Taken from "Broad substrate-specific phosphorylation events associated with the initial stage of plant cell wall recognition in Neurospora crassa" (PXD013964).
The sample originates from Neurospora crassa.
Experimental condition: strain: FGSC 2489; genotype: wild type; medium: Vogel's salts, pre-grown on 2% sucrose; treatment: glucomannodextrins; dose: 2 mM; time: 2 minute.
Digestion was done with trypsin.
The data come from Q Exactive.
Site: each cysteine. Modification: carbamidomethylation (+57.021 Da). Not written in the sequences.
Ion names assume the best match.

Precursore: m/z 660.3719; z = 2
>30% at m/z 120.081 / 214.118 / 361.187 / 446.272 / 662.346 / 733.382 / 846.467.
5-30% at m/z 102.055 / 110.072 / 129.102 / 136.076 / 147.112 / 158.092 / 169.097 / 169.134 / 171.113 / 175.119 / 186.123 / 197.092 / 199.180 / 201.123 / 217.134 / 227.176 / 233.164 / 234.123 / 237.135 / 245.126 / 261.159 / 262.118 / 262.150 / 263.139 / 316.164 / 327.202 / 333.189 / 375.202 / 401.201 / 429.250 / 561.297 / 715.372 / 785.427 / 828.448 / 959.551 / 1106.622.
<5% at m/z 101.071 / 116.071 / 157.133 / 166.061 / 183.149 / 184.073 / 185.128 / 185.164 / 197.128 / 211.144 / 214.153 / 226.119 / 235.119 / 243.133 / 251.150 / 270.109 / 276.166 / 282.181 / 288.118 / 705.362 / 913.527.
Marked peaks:
ion	m/z
Imm-F	120.081
internal LA-CO	157.133
y1-NH3	158.092
y1	175.119
internal LA	185.128
a2	186.123
b2-NH3	197.092
internal LL-CO	199.180
b2	214.118
internal LL	227.176
internal FL-CO	233.164
internal NF-CO	234.123
y2-NH3	245.126
internal FL	261.159
internal NF	262.118
y2	262.150
internal ATD-H2O	270.109
internal ATD	288.118
y3-NH3	316.164
y3	333.189
b3	361.187
internal NFL	375.202
internal LATD	401.201
y4-NH3	429.250
y4	446.272
y5	561.297
y6	662.346
y7-H2O	715.372
y7	733.382
y8-H2O	828.448
y8	846.467
y9	959.551
y10	1106.622
Suggested sequence: VNFLLATDLASR
Reliability: firm, 99%
Also possible: -
Elemental formula: C59H98N16O18; Calculated monoisotopic mass: 1318.7245 Da; Error: +3.6 ppm; Matched intensity: 76%; From protein: ATP-dependent RNA helicase drs1 (drh-11, P0C2N8); Taxon: Neurospora crassa; Measured neutral mass: 1318.729 Da; Residues whose order the peaks leave open: V1-N2